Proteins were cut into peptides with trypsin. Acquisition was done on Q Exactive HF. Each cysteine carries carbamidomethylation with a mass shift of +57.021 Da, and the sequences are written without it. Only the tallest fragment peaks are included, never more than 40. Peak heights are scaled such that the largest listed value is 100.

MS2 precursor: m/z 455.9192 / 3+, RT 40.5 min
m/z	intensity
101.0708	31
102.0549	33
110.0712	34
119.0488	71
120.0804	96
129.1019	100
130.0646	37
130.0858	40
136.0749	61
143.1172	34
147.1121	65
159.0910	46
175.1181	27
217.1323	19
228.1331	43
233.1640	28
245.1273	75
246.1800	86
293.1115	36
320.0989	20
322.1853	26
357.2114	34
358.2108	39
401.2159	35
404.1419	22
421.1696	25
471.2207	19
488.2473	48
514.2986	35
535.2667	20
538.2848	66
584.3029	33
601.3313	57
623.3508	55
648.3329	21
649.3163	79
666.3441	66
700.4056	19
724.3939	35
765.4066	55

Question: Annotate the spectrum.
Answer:
- imm. Q, 101.0708
- imm. E, 102.0549
- imm. F, 120.0804
- y(1)-H2O, 129.1019
- y(1)-NH3, 130.0858
- imm. Y, 136.0749
- y(1), 147.1121
- int. PF-CO, 217.1323
- int. VQ, 228.1331
- int. PF, 245.1273
- y(2), 246.1800
- int. YE, 293.1115
- y(3)-H2O, 357.2114
- int. PFI, 358.2108
- int. QYE, 421.1696
- b(4)-NH3, 471.2207
- b(4), 488.2473
- y(4), 538.2848
- b(5)-NH3, 584.3029
- b(5), 601.3313
- y(5)-H2O, 648.3329
- y(5)-NH3, 649.3163
- y(5), 666.3441
- b(6), 700.4056
- y(6), 765.4066

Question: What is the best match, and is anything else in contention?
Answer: DKPFIVQYEVK, confident

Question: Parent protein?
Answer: Calnexin-like (LOC116292589, A0A6P8HHA9, Actinia tenebrosa), residues 159 to 169.

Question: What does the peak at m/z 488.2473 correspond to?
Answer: The peak at m/z 488.2473 belongs to b(4), i.e. the first 4 residues (DKPF), charge 1+.